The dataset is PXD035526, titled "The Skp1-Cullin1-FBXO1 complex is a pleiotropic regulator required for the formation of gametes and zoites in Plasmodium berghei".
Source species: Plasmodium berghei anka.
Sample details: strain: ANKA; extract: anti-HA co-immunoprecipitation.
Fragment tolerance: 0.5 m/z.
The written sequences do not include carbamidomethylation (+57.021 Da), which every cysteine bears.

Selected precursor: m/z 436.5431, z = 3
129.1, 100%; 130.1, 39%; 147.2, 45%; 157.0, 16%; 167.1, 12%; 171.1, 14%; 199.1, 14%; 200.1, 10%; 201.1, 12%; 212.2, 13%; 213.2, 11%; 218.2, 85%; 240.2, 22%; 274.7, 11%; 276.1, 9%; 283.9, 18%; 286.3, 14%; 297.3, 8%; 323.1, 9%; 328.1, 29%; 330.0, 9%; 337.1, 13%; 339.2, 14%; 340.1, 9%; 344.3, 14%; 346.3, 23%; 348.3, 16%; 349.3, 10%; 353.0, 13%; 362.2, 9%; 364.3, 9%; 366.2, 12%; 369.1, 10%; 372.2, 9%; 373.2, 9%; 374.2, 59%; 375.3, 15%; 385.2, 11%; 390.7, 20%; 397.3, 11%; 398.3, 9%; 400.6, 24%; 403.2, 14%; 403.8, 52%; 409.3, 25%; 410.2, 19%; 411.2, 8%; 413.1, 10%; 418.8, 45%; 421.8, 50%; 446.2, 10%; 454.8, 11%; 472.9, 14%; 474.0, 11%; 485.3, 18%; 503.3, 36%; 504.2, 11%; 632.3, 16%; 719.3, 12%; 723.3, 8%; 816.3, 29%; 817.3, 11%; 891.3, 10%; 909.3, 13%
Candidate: ESM(+15.99)KPSEEGVAK
Confidence: 0.99
Modified residues: oxidation on M3 | Formula: C53H90N14O22S | Monoisotopic mass: 1306.6075 Da | Error: -0.0 ppm
Peak labels:
147.2 → y1
218.2 → y2
374.2 → y4
503.3 → y5
632.3 → y6
719.3 → y7
816.3 → y8
472.9 → y9(2+)
403.2 → b7(2+)
129.1 → y1-18
201.1 → y2-17
485.3 → y5-18
375.3 → y4 isotope
504.2 → y5 isotope
817.3 → y8 isotope